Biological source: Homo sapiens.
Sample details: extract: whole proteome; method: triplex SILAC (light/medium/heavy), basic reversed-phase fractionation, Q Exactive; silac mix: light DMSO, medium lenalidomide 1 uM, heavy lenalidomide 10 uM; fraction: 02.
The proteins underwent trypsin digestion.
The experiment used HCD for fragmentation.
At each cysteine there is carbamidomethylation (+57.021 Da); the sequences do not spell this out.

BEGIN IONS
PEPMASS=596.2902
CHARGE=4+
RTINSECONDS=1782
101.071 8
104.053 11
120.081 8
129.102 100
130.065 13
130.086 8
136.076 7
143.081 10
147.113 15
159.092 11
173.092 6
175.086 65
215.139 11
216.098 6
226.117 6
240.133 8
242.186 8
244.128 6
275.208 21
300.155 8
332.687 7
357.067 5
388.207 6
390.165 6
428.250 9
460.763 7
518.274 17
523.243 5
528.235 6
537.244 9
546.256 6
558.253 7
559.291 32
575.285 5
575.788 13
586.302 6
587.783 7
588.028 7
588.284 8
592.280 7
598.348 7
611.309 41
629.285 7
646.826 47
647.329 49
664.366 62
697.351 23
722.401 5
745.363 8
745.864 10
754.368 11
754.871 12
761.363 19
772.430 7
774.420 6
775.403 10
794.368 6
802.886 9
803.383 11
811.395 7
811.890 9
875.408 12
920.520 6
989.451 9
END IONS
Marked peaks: 101.071: imm. Q | 104.053: imm. M | 129.102: y1-H2O | 130.086: y1-NH3 | 136.076: imm. Y | 143.081: int(AA) | 147.113: y1 | 159.092: imm. W | 173.092: int(TA) | 216.098: int(NT) | 226.117: int(QP) | 242.186: b2 | 244.128: int(DK) | 275.208: y2 | 300.155: int(LGE) | 332.687: y5++ | 388.207: y6-NH3++ | 390.165: int(PYE) | 428.250: b4 | 460.763: y7++ | 518.274: y8++ | 537.244: b9-NH3++ | 558.253: b5-NH3 | 575.285: b5 | 575.788: y9++ | 611.309: y10++ | 646.826: y11++ | 647.329: y11++ M+1 | 664.366: y5 | 697.351: y12++ | 745.363: y13-H2O++ | 745.864: y13-NH3++ | 754.368: y13++ | 754.871: y13++ M+1 | 761.363: b6 | 774.420: y6-H2O | 775.403: y6-NH3 | 802.886: y14-NH3++ | 803.383: y14-NH3++ M+1 | 811.395: y14++ | 811.890: y14++ M+1 | 875.408: b7 | 920.520: y7 | 989.451: b8
Leading candidate: KLGEM(+15.99)WNNTAADDKQPYEKK
ID confidence: confident
PTMs: oxidation on M5; Monoisotopic mass: 2381.1322 Da; Protein: High mobility group protein B1 (HMGB1, P09429); Position in protein: 128-147; Organism: Homo sapiens; Measured neutral mass: 2381.132 Da; Residues the ladder does not order: K1-L2, G3-E4, K14-Q15, P16-E18